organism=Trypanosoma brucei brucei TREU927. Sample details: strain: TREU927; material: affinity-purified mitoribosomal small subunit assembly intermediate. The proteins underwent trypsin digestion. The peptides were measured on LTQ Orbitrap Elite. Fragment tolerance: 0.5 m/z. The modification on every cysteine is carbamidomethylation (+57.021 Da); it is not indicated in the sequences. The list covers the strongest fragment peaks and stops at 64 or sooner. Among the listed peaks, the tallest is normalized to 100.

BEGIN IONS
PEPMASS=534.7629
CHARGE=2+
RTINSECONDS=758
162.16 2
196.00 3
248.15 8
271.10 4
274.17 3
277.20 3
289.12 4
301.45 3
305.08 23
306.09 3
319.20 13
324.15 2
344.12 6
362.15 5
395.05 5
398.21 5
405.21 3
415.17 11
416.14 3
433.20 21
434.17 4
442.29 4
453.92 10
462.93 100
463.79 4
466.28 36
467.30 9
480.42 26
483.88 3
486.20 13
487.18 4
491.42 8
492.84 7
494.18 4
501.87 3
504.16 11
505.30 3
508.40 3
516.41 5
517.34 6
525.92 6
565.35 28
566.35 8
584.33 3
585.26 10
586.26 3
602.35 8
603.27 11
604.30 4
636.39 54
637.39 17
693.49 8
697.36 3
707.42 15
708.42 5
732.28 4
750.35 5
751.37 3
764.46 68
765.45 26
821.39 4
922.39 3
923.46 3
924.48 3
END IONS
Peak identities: 462.93 -> y(9)++, 764.46 -> y(8), 636.39 -> y(6), 466.28 -> y(4), 565.35 -> y(5), 765.45 -> y(8) isotope, 305.08 -> b(3), 433.20 -> b(5), 637.39 -> y(6) isotope, 707.42 -> y(7), 486.20 -> b(6)-H2O, 319.20 -> y(3), 603.27 -> b(7), 415.17 -> b(5)-H2O, 504.16 -> b(6), 453.92 -> y(9)-H2O++, 585.26 -> b(7)-H2O, 467.30 -> y(4) isotope, 566.35 -> y(5) isotope, 491.42 -> y(10)++, 248.15 -> y(2), 344.12 -> b(4)-H2O, 708.42 -> y(7) isotope, 362.15 -> b(4), 750.35 -> b(8), 821.39 -> b(9), 434.17 -> b(5) isotope, 487.18 -> b(6)-H2O isotope, 604.30 -> b(7) isotope, 732.28 -> b(8)-H2O, 922.39 -> b(10), 924.48 -> y(9), 505.30 -> b(6) isotope, 751.37 -> b(8) isotope, 277.20 -> a(3), 405.21 -> a(5), 586.26 -> b(7)-H2O isotope, 416.14 -> b(5)-H2O isotope
Peptide call: SGCGAAVFATK
Confidence: confident, 99%
Alternatives: none close
Mods: only the fixed ones | Elemental formula: C45H73N13O15S | Theoretical neutral mass: 1067.5070 Da | Precursor mass error: +4.0 ppm | Matched intensity: 81% | Bonds covered: 10 of 10 | Source protein: Methyltransferase (Tb11.02.5100, Q384U7) | Location: 230-240 | Taxon: Trypanosoma brucei | Order not shown by the fragments: none